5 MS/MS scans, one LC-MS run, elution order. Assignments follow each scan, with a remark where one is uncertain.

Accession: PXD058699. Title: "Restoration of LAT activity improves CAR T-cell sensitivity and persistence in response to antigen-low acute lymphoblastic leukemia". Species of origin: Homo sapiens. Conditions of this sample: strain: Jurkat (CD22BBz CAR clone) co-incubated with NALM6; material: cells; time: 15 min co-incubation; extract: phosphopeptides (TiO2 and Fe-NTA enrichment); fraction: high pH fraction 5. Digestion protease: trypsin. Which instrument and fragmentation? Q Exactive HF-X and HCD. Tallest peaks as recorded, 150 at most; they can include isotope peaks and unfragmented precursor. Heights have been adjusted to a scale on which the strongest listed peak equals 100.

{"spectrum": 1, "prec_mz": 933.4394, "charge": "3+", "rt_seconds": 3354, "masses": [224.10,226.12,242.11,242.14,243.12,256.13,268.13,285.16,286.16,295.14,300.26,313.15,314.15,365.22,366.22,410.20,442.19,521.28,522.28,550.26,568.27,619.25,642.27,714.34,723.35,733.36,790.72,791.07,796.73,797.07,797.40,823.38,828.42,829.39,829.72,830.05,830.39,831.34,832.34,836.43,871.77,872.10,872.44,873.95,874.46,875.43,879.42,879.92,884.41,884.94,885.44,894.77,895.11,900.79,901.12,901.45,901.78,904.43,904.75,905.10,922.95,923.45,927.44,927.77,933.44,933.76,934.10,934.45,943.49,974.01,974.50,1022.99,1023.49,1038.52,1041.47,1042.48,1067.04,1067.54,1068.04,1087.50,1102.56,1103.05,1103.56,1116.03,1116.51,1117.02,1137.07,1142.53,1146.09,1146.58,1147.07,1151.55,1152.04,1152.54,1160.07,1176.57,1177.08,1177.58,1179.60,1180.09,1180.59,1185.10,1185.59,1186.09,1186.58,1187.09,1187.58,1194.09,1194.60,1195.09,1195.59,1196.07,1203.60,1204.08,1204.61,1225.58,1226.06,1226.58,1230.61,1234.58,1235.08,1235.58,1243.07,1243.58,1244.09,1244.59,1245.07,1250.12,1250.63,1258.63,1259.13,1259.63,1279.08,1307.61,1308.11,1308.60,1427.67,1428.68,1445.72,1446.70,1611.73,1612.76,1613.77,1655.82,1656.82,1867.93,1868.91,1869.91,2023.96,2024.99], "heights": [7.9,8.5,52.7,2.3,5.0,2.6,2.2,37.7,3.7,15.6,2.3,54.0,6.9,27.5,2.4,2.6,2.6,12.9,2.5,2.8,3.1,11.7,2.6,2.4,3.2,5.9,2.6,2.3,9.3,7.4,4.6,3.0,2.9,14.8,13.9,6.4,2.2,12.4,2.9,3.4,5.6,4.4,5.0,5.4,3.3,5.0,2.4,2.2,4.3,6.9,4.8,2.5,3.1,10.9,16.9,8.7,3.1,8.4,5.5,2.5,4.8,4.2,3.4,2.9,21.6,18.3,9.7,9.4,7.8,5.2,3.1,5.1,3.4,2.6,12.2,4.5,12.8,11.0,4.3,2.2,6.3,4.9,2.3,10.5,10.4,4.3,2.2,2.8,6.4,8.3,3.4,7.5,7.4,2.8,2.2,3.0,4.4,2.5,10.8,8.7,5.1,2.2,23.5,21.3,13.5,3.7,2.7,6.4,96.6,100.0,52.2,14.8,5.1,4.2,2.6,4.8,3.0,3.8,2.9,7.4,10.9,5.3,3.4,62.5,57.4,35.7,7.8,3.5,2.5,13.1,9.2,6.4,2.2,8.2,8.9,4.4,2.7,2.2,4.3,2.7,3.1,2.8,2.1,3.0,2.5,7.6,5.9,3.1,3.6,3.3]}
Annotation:
* 365.22 = y(3) +PSR(+6)
* 619.25 = y(5) +SS(ph)
* 831.34 = y(7) +PD
* 1041.47 = y(9) +PL
* 1142.53 = y(10) +T
* 1243.58 = y(11) +T
* 1611.73 = y(15)
* 922.95 = y(17) 2+ +AR(+6)
* 1022.99 = y(19) 2+ +AE
* 1087.50 = y(20) 2+ +E
* 1116.03 = y(21) 2+ +G
* 1151.55 = y(22) 2+ +A
* 1307.61 = y(26) 2+
* 904.43 = y(27) 3+ +P
* 242.11 = b(3) +SPG
* 313.15 = b(4) +A
* 410.20 = b(5) +P
* 568.27 = b(7) +SA
* 879.42 = b(19) 2+
* 521.28 = y(5)-H3PO4
* 733.36 = y(7)-H3PO4
* 943.49 = y(9)-H3PO4
* 974.01 = y(19)-H3PO4 2+
* 1038.52 = y(20)-H3PO4 2+
* 1067.04 = y(21)-H3PO4 2+
* 1102.56 = y(22)-H3PO4 2+
* 1194.60 = y(24)-H3PO4 2+
* 1234.58 = y(24)-H2O 2+
* 1258.63 = y(26)-H3PO4 2+
* 224.10 = b(3)-H2O
* 295.14 = b(4)-H2O
* 550.26 = b(7)-H2O
* 285.16 = a(4)
* 900.79 = p-H3PO4 3+
* 927.44 = p-H2O 3+
* 933.44 = p 3+
* 226.12 = internal PGA
* 256.13 = internal APS
* 442.19 = internal PSAGE
* 243.12 = b(3) iso1
* 286.16 = a(4) iso1
* 314.15 = b(4) iso1
* 366.22 = y(3) iso1
* 832.34 = y(7) iso1
* 879.92 = b(19) 2+ iso1
* 901.12 = p-H3PO4 3+ iso1
* 901.45 = p-H3PO4 3+ iso2
* 901.78 = p-H3PO4 3+ iso3
* 923.45 = y(17) 2+ iso1
* 927.77 = p-H2O 3+ iso1
* 974.50 = y(19)-H3PO4 2+ iso1
* 1023.49 = y(19) 2+ iso1
* 1042.48 = y(9) iso1
* 1067.54 = y(21)-H3PO4 2+ iso1
* 1068.04 = y(21)-H3PO4 2+ iso2
* 1103.05 = y(22)-H3PO4 2+ iso1
* 1103.56 = y(22)-H3PO4 2+ iso2
* 1195.09 = y(24)-H3PO4 2+ iso1
* 1195.59 = y(24)-H3PO4 2+ iso2
* 1235.08 = y(24)-H2O 2+ iso1
* 1235.58 = y(24)-H2O 2+ iso2
* 1244.59 = y(11) iso1
* 1259.13 = y(26)-H3PO4 2+ iso1
* 1259.63 = y(26)-H3PO4 2+ iso2
* 1308.11 = y(26) 2+ iso1
* 1308.60 = y(26) 2+ iso2
Possible sequences:
- SPGAPSAGEAEAR(+6)PSPSTTPLPDSS(ph)PSR(+6), probability 0.85
- SPGAPSAGEAEAR(+6)PSPSTTPLPDS(ph)SPSR(+6), probability 0.15
PTMs: a heavy SILAC label on R13, phosphorylation on S25 and a heavy SILAC label on R28 | Order not shown by the fragments: A10-E11, A12-R13, P14-S17, P20-L21, P22-D23, S24-S25, P26-R28

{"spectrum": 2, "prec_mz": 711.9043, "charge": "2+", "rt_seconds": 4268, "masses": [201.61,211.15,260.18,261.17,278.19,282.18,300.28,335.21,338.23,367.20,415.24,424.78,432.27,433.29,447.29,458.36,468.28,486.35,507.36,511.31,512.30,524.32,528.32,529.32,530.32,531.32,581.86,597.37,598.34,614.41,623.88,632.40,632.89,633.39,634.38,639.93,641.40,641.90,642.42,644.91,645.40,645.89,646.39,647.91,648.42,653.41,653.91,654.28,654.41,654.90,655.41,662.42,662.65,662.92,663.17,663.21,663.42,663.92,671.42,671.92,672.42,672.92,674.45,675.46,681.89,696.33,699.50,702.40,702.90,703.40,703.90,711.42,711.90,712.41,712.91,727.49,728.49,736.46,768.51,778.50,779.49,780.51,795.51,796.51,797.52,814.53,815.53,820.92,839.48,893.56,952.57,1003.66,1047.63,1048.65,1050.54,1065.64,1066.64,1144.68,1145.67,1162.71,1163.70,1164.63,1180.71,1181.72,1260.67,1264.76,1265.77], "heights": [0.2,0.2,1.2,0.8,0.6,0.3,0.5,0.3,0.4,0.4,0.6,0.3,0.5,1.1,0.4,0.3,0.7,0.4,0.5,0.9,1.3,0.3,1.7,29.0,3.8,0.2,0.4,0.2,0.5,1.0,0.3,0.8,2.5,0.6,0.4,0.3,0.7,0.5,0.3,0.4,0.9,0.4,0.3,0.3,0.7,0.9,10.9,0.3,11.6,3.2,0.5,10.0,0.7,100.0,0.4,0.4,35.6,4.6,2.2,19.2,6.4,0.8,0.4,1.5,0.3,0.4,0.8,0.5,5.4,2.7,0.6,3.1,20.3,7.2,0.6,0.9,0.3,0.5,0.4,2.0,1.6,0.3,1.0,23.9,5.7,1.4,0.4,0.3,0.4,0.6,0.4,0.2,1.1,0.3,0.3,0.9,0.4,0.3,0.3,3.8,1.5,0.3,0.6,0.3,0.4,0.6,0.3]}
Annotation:
* 278.19 = y(2) +PR(+6)
* 335.21 = y(3) +G
* 432.27 = y(4) +P
* 529.32 = y(5) +P
* 696.33 = y(6) +S(ph)
* 1050.54 = y(9) +LQL
* 1260.67 = y(11) +PI
* 260.18 = b(2) +R(+6)P
* 486.35 = b(4) +IL
* 614.41 = b(5) +Q
* 727.49 = b(6) +L
* 261.17 = y(2)-NH3
* 415.24 = y(4)-NH3
* 512.30 = y(5)-NH3
* 598.34 = y(6)-H3PO4
* 839.48 = y(8)-H3PO4
* 952.57 = y(9)-H3PO4
* 1065.64 = y(10)-H3PO4
* 1162.71 = y(11)-H3PO4
* 581.86 = y(11)-H3PO4 2+
* 597.37 = b(5)-NH3
* 796.51 = b(7)-H3PO4
* 893.56 = b(8)-H3PO4
* 447.29 = b(8)-H3PO4 2+
* 1047.63 = b(10)-H3PO4
* 524.32 = b(10)-H3PO4 2+
* 1144.68 = b(11)-H3PO4
* 458.36 = a(4)
* 699.50 = a(6)
* 662.92 = p-H3PO4 2+
* 702.90 = p-H2O 2+
* 711.90 = p 2+
* 211.15 = internal PI
* 530.32 = y(5) iso1
* 531.32 = y(5) iso2
* 663.42 = p-H3PO4 2+ iso1
* 663.92 = p-H3PO4 2+ iso2
* 703.40 = p-H2O 2+ iso1
* 703.90 = p-H2O 2+ iso2
* 712.41 = p 2+ iso1
* 712.91 = p 2+ iso2
* 728.49 = b(6) iso1
* 797.52 = b(7)-H3PO4 iso1
* 1066.64 = y(10)-H3PO4 iso1
Possible sequences:
- R(+6)PILQLS(ph)PPGPR(+6), probability 0.90
PTMs: a heavy SILAC label on R1, phosphorylation on S7 and a heavy SILAC label on R12 | Order not shown by the fragments: P11-R12

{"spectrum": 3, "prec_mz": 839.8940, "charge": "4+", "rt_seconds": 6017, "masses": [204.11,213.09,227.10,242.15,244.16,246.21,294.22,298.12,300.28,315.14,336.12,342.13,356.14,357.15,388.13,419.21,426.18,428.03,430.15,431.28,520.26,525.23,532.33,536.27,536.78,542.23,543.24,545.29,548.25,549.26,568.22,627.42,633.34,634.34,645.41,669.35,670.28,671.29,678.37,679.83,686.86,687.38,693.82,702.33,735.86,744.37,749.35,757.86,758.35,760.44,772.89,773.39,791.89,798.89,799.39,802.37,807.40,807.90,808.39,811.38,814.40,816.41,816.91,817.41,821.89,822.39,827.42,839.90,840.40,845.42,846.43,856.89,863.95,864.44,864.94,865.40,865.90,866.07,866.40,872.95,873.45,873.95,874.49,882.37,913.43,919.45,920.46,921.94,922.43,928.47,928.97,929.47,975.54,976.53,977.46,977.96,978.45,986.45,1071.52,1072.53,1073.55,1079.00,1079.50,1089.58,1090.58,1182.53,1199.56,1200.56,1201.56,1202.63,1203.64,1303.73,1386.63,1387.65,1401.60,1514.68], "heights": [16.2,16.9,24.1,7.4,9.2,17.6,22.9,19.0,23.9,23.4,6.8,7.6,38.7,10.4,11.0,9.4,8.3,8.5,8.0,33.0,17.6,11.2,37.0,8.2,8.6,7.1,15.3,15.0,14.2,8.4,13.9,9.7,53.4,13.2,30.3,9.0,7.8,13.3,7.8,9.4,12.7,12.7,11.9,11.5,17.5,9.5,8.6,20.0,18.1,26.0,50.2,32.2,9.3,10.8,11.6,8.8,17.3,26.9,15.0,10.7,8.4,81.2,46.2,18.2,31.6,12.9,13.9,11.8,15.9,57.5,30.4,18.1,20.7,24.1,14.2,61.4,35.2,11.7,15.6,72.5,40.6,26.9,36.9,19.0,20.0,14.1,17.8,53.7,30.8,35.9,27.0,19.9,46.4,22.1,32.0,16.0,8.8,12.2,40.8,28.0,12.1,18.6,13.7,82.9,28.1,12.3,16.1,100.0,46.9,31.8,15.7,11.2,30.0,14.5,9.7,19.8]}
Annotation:
* 294.22 = y(2) +LR(+6)
* 431.28 = y(3) +H
* 532.33 = y(4) +T
* 645.41 = y(5) +L
* 760.44 = y(6) +D
* 874.49 = y(7) +N
* 975.54 = y(8) +T
* 1089.58 = y(9) +N
* 545.29 = y(9) 2+
* 1303.73 = y(11) +TL
* 735.86 = y(12) 2+ +S(ph)
* 821.89 = y(14) 2+ +GD
* 548.25 = y(14) 3+
* 865.40 = y(15) 2+ +S
* 921.94 = y(16) 2+ +L
* 1079.00 = y(18) 2+ +WQ
* 246.21 = b(2) +IK(+4)
* 633.34 = b(5) +EEE
* 845.42 = b(7) +PD
* 1071.52 = b(9) +PE
* 536.27 = b(9) 2+
* 1200.56 = b(10) +E
* 1386.63 = b(11) +W
* 693.82 = b(11) 2+
* 1514.68 = b(12) +Q
* 757.86 = b(12) 2+
* 814.40 = b(13) 2+ +L
* 536.78 = y(9)-NH3 2+
* 686.86 = y(12)-H3PO4 2+
* 744.37 = y(13)-H3PO4 2+
* 772.89 = y(14)-H3PO4 2+
* 816.41 = y(15)-H3PO4 2+
* 856.89 = y(15)-NH3 2+
* 872.95 = y(16)-H3PO4 2+
* 913.43 = y(16)-NH3 2+
* 977.46 = y(17)-NH3 2+
* 1199.56 = y(20)-NH3 2+
* 827.42 = b(7)-H2O
* 1182.53 = b(10)-H2O
* 749.35 = b(12)-NH3 2+
* 978.45 = b(17)-H3PO4 2+
* 839.90 = p 4+
* 213.09 = internal PD
* 227.10 = internal EP
* 242.15 = internal QL
* 315.14 = internal WQ
* 342.13 = internal EPD
* 356.14 = internal EEP
* 388.13 = internal EEE
* 520.26 = internal K(+4)EEE
* 542.23 = internal PEEW
* 568.22 = internal PDPEE
* 357.15 = internal EEP iso1
* 634.34 = b(5) iso1
* 758.35 = b(12) 2+ iso1
* 773.39 = y(14)-H3PO4 2+ iso1
* 816.91 = y(15)-H3PO4 2+ iso1
* 817.41 = y(15)-H3PO4 2+ iso2
* 822.39 = y(14) 2+ iso1
* 865.90 = y(15) 2+ iso1
* 866.40 = y(15) 2+ iso2
* 873.45 = y(16)-H3PO4 2+ iso1
* 873.95 = y(16)-H3PO4 2+ iso2
* 922.43 = y(16) 2+ iso1
* 977.96 = y(17)-NH3 2+ iso1
* 1072.53 = b(9) iso1
* 1079.50 = y(18) 2+ iso1
* 1090.58 = y(9) iso1
* 1201.56 = b(10) iso1
Possible sequences:
- IK(+4)EEEPDPEEWQLSGDS(ph)TLNTNDLTHLR(+6), probability 0.85
- IK(+4)EEEPDPEEWQLSGDST(ph)LNTNDLTHLR(+6), probability 0.15
PTMs: a SILAC label on K2, phosphorylation on S17 and a heavy SILAC label on R28 | Order not shown by the fragments: I1-K2, P6-D7, P8-E9, G15-D16, T18-L19, L27-R28

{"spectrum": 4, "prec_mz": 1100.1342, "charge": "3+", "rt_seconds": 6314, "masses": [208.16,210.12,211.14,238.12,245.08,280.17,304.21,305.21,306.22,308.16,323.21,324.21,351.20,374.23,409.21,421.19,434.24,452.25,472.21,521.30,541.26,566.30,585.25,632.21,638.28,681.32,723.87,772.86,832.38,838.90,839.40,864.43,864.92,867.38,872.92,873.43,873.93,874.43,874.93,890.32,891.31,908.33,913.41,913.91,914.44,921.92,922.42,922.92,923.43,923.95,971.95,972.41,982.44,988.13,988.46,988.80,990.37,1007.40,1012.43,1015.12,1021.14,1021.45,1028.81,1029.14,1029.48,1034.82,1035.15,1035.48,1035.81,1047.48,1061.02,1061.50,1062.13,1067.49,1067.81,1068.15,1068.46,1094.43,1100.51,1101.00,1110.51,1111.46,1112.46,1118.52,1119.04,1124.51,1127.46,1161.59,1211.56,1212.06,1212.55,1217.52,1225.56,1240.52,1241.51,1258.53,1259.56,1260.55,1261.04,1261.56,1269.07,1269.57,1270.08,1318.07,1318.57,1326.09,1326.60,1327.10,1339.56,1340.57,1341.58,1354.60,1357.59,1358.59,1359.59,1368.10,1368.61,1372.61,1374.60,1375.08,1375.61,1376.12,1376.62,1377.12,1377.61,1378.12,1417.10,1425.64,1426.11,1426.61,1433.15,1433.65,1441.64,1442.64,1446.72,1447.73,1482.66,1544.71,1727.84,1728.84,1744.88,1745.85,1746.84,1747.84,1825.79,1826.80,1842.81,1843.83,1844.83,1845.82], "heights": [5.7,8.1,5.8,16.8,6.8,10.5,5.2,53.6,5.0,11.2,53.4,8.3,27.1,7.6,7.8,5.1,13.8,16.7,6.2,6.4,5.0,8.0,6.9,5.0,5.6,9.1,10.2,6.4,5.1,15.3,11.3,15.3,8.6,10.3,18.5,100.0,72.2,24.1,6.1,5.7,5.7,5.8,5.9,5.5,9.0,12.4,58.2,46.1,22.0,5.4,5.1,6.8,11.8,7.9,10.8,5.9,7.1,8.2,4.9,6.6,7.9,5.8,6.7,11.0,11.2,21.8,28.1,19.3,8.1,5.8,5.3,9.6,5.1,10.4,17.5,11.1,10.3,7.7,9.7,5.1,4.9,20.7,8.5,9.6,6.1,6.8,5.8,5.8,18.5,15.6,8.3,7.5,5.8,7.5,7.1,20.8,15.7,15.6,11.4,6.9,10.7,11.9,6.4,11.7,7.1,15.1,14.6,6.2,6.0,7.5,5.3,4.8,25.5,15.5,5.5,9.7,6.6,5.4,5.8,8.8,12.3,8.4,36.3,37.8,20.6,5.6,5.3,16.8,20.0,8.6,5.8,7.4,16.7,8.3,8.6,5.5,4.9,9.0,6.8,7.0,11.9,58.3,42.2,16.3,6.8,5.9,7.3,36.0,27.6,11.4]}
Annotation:
* 208.16 = y(2) +GK(+4)
* 305.21 = y(3) +P
* 472.21 = y(4) +S(ph)
* 1012.43 = y(8)
* 1127.46 = y(9) +D
* 1259.56 = y(10) +K(+4)
* 1374.60 = y(11) +D
* 1544.71 = y(13) +GL
* 772.86 = y(13) 2+
* 1843.83 = y(16) +PSD
* 922.42 = y(16) 2+
* 971.95 = y(17) 2+ +V
* 1318.07 = y(23) 2+
* 1375.08 = y(24) 2+ +N
* 1425.64 = y(25) 2+ +T
* 1340.57 = b(24) 2+
* 374.23 = y(4)-H3PO4
* 521.30 = y(5)-H3PO4
* 914.44 = y(8)-H3PO4
* 1161.59 = y(10)-H3PO4
* 1446.72 = y(13)-H3PO4
* 723.87 = y(13)-H3PO4 2+
* 1745.85 = y(16)-H3PO4
* 1825.79 = y(16)-H2O
* 873.43 = y(16)-H3PO4 2+
* 913.41 = y(16)-H2O 2+
* 1061.02 = y(19)-H3PO4 2+
* 1118.52 = y(20)-H3PO4 2+
* 1211.56 = y(22)-H3PO4 2+
* 1269.07 = y(23)-H3PO4 2+
* 1326.09 = y(24)-H3PO4 2+
* 1376.62 = y(25)-H3PO4 2+
* 1417.10 = y(25)-NH3 2+
* 1433.15 = y(26)-H3PO4 2+
* 238.12 = b(3)-H3PO4
* 351.20 = b(4)-H3PO4
* 452.25 = b(5)-H3PO4
* 566.30 = b(6)-H3PO4
* 681.32 = b(7)-H3PO4
* 867.38 = b(9)-H3PO4
* 1111.46 = b(11)-H3PO4
* 1258.53 = b(12)-H3PO4
* 1357.59 = b(13)-H3PO4
* 1067.49 = p-H3PO4 3+
* 211.14 = internal PI
* 245.08 = internal ED
* 541.26 = internal PITND
* 585.25 = internal PSDGLD
* 306.22 = y(3) iso1
* 873.93 = y(16)-H3PO4 2+ iso1
* 874.43 = y(16)-H3PO4 2+ iso2
* 874.93 = y(16)-H3PO4 2+ iso3
* 913.91 = y(16)-H2O 2+ iso1
* 922.92 = y(16) 2+ iso1
* 923.43 = y(16) 2+ iso2
* 1112.46 = b(11)-H3PO4 iso1
* 1212.06 = y(22)-H3PO4 2+ iso1
* 1260.55 = y(10) iso1
* 1261.56 = y(10) iso2
* 1269.57 = y(23)-H3PO4 2+ iso1
* 1270.08 = y(23)-H3PO4 2+ iso2
* 1318.57 = y(23) 2+ iso1
* 1358.59 = b(13)-H3PO4 iso1
* 1359.59 = b(13)-H3PO4 iso2
* 1377.12 = y(25)-H3PO4 2+ iso1
* 1377.61 = y(25)-H3PO4 2+ iso2
* 1378.12 = y(25)-H3PO4 2+ iso3
* 1433.65 = y(26)-H3PO4 2+ iso1
* 1447.73 = y(13)-H3PO4 iso1
* 1746.84 = y(16)-H3PO4 iso1
* 1747.84 = y(16)-H3PO4 iso2
* 1826.80 = y(16)-H2O iso1
* 1844.83 = y(16) iso1
* 1845.82 = y(16) iso2
Possible sequences:
- AS(ph)PITNDGEDEFVPSDGLDK(+4)DEYTFS(ph)PGK(+4), probability 0.98
PTMs: phosphorylation on S2, a SILAC label on K20, phosphorylation on S26 and a SILAC label on K29 | Order not shown by the fragments: A1-I4, D7-F12, P14-D16, G17-L18, E22-T24, G28-K29

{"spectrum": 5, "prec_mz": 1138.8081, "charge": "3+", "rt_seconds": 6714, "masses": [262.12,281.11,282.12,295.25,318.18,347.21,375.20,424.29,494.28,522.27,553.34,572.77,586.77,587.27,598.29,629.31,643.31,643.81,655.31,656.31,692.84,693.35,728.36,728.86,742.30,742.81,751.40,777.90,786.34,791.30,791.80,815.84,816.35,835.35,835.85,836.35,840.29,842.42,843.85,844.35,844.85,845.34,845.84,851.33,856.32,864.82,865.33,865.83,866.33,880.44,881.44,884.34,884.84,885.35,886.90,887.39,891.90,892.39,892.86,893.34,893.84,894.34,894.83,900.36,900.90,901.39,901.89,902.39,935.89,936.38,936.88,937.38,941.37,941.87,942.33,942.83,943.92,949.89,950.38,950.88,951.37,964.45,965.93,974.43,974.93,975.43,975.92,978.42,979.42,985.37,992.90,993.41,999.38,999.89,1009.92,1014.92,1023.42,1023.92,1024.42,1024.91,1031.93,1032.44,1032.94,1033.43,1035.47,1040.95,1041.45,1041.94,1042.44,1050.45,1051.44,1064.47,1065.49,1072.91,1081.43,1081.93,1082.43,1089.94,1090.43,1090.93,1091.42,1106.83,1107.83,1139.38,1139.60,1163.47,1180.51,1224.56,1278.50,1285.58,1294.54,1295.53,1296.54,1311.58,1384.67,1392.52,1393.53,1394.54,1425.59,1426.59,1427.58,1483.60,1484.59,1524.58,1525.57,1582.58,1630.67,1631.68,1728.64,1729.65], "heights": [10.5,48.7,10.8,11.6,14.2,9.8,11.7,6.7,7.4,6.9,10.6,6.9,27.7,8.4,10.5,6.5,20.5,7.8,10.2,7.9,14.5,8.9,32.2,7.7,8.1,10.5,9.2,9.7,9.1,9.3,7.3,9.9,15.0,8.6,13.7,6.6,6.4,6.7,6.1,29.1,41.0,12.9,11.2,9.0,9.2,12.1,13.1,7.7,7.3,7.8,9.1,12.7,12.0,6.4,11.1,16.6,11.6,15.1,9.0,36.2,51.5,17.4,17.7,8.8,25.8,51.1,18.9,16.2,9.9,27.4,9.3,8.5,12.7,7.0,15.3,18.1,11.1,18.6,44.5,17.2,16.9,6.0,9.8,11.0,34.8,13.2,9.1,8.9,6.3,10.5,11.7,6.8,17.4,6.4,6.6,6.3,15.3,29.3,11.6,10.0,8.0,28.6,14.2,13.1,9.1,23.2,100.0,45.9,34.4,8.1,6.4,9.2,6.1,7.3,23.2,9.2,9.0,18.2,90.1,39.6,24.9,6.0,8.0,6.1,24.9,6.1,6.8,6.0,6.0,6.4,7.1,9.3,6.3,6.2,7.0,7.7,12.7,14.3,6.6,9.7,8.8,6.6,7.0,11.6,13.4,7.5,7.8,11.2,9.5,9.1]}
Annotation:
* 643.31 = y(5)
* 1278.50 = y(11)
* 936.38 = y(16) 2+
* 901.39 = b(16) 2+
* 347.21 = y(3)-H2O
* 880.44 = b(8)-NH3
* 1311.58 = b(12)-H2O
* 1426.59 = b(13)-H2O
* 892.39 = b(16)-H2O 2+
* 892.86 = b(16)-NH3 2+
* 901.89 = b(16) 2+ iso1
* 902.39 = b(16) 2+ iso2
* 936.88 = y(16) 2+ iso1
* 937.38 = y(16) 2+ iso2
* 1427.58 = b(13)-H2O iso1
Possible sequences:
- LANR(+6)HNQGDSDDDVEETHPM(ox)DGNDSDYDPK(+6), probability 0.25
- IGM(ox)DQC(cam)SC(cam)QFSYATC(cam)FRGPQPETEEEDR, probability 0.05